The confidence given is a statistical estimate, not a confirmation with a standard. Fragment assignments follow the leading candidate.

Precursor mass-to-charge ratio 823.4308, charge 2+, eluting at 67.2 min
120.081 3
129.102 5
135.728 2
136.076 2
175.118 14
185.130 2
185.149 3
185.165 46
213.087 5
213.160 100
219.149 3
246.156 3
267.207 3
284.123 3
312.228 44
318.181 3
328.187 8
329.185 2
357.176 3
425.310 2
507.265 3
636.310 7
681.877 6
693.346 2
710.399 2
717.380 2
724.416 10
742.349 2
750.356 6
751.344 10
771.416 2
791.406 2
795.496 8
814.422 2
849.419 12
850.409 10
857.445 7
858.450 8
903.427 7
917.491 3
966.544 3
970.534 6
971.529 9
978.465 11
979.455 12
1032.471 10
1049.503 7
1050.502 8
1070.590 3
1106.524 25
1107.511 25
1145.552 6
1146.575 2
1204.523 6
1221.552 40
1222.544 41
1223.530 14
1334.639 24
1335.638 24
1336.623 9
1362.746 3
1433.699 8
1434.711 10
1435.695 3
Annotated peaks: 175.118: y1 +R, 246.156: y2 +A, 507.265: y4 +NF, 636.310: y5 +E, 750.356: y6 +N, 849.419: y7 +V, 978.465: y8 +E, 1049.503: y9 +A, 1106.524: y10 +G, 1221.552: y11 +D, 1334.639: y12 +I, 1433.699: y13 +V, 213.160: b2 +VL, 312.228: b3 +V, 425.310: b4 +I, 1032.471: y9-17, 1204.523: y11-17, 185.165: a2, 814.422: precursor-18^2+, 328.187: internal-VID, 357.176: internal-IDGA, 120.081: F immonium, 1050.502: y9 isotope, 1335.638: y12 isotope, 1434.711: y13 isotope
Ranking:
1. VLVIDGAEVNENFAR - very strong
Theoretical neutral mass: 1644.8471 Da; Error: -0.1 ppm; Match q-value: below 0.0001; Protein match: Large ribosomal subunit protein uL4 (rplD, A1B028); Taxon: Paracoccus denitrificans; Measured neutral mass: 1644.847 Da; Stretches of unproven order: V1-L2, N12-F13

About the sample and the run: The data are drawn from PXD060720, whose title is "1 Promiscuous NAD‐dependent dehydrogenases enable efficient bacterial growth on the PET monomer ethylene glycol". Sample: Paracoccus denitrificans SD1. The sample: material: cells. Digested with trypsin. Fragmentation was carried out by HCD, with Orbitrap Exploris 480 as the instrument.